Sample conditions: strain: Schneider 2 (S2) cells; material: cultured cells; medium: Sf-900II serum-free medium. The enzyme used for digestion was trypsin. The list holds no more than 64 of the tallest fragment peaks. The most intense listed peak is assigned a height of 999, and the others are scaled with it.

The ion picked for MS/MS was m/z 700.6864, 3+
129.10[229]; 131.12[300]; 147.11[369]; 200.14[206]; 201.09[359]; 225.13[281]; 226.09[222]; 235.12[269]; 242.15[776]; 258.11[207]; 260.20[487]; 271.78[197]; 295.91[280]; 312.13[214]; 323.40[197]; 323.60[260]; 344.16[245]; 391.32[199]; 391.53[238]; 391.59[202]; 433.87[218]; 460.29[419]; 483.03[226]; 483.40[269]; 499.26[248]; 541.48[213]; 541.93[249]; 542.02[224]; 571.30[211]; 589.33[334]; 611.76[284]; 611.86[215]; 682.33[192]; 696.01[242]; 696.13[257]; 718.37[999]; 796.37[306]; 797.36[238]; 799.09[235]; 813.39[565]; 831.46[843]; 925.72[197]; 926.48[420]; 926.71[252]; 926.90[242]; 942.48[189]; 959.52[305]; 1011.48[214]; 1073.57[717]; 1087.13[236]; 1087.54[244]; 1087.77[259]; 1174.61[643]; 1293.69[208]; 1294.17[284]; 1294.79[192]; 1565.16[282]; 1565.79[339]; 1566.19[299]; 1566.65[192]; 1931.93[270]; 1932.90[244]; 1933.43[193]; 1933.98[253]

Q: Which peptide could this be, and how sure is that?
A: LQQEAENITNQLEEAELK
Confidence in the match: firm
Other candidates: none found

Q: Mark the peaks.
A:
y1-H2O 129.10
y1 147.11
b2-NH3 225.13
b2 242.15
y2 260.20
internal TNQ 344.16
y4 460.29
b4 499.26
y5 589.33
y6 718.37
b7 813.39
y7 831.46
b8 926.48
y8 959.52
y9 1073.57
y10 1174.61

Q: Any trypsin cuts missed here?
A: None.

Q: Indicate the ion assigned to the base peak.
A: What appears at m/z 718.37 is y6, namely the last 6 residues (EEAELK), charge 1+.